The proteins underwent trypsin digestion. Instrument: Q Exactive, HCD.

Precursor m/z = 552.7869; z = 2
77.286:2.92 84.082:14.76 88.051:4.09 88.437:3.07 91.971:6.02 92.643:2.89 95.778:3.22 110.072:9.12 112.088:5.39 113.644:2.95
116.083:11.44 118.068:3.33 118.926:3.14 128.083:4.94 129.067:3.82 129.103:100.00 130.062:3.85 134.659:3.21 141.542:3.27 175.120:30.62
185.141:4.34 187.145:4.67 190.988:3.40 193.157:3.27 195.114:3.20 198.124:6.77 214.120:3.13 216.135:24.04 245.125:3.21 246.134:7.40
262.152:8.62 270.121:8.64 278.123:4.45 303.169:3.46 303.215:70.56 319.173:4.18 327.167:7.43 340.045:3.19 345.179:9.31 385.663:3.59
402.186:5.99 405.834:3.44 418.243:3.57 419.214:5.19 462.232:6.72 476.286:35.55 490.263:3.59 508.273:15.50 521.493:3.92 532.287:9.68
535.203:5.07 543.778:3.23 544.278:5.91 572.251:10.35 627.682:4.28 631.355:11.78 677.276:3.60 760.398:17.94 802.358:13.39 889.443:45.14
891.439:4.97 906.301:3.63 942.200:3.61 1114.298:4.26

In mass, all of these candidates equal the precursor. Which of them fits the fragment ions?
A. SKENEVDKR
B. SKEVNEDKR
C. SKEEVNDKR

Final answer: C, SKEEVNDKR. How many b and y ions does each candidate match? 8 for A, 8 for B and 10 for C.

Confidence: 99%
Peak labels: [(84.082, "imm K-NH3"), (112.088, "imm R-NH3"), (175.120, "y1"), (198.124, "b2-H2O"), (214.120, "internal-VN"), (216.135, "b2"), (303.215, "y2"), (327.167, "b3-H2O"), (345.179, "b3"), (418.243, "y3"), (532.287, "y4"), (543.778, "prec-H2O^2"), (544.278, "prec-NH3^2"), (631.355, "y5"), (760.398, "y6"), (802.358, "b7"), (889.443, "y7")]